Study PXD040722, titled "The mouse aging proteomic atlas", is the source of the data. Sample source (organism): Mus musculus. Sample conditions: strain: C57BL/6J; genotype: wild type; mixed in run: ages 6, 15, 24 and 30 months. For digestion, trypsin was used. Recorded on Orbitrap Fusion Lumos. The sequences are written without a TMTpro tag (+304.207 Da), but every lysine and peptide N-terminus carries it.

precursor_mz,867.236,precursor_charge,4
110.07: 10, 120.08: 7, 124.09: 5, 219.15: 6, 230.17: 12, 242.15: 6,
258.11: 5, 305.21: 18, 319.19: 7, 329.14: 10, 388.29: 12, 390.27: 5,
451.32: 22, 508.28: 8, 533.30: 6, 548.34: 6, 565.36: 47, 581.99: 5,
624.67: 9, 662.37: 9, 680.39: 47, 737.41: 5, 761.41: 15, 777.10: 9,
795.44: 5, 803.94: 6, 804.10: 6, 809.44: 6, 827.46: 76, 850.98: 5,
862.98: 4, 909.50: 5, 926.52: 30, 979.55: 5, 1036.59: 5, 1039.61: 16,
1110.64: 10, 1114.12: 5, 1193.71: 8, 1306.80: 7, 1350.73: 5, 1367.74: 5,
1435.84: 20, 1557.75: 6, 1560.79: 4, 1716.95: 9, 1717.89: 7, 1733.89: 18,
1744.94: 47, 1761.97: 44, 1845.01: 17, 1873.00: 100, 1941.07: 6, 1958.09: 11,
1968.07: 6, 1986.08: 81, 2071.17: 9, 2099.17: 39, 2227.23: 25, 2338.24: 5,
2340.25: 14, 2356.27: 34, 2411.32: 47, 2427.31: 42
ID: NNIDKLEGDHQLIQEALVFDNK
Conf.: 0.99
Next best: none found
PTMs: only the fixed ones; Calculated monoisotopic mass: 3464.9085 Da; Matched intensity: 75%; Source protein: Alpha-actinin-2 (Actn2, Q9JI91); Location: 690-711; Protein's organism: Mus musculus; Precursor neutral mass: 3464.915 Da
Fragment ions: 1873.00 is b11, 1986.08 is b12, 827.46 is y4, 565.36 is y2, 680.39 is y3, 1744.94 is b10, 2427.31 is b16, 2099.17 is b13, 2356.27 is b15, 926.52 is y5, 2227.23 is b14, 451.32 is y1, 1435.84 is b7, 305.21 is cleaved tag, 1845.01 is a11, 1039.61 is y6, 761.41 is b4, 1958.09 is a12, 110.07 is imm(H), 1110.64 is y7, 329.14 is int QEA, 1716.95 is a10, 2071.17 is a13, 1193.71 is b5, 1306.80 is b6, 120.08 is imm(F), 548.34 is y2-17, 533.30 is b2, 242.15 is int QL, 1968.07 is b12-18, 258.11 is int QE, 1114.12 is b14(2+), 1350.73 is y9-17, 1367.74 is y9, 2338.24 is b15-18, 909.50 is y5-17, 795.44 is b9-18(2+), 862.98 is parent-17(4+)